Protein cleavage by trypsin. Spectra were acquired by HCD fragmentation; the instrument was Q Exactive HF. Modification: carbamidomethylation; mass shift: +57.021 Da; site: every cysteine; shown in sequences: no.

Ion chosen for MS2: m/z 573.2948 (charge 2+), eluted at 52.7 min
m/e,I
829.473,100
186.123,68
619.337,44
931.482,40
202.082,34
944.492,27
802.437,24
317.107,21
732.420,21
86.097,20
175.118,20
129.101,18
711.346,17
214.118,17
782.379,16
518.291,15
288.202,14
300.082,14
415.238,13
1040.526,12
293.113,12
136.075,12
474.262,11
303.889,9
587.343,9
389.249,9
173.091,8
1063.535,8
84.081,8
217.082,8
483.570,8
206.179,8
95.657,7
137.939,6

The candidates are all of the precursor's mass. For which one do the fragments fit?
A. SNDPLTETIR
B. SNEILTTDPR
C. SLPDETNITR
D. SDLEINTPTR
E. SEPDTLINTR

Option A. b and y ions that find a matching peak: 11 for A, 3 for B, 2 for C, 2 for D and 2 for E.

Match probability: 99%
Fragment ions: 86.097 -> imm L/I | 175.118 -> y1 | 202.082 -> b2 | 288.202 -> y2 | 300.082 -> b3-NH3 | 317.107 -> b3 | 389.249 -> y3 | 415.238 -> y7^2+ | 518.291 -> y4 | 619.337 -> y5 | 732.420 -> y6 | 829.473 -> y7 | 944.492 -> y8 | 1040.526 -> y9-H2O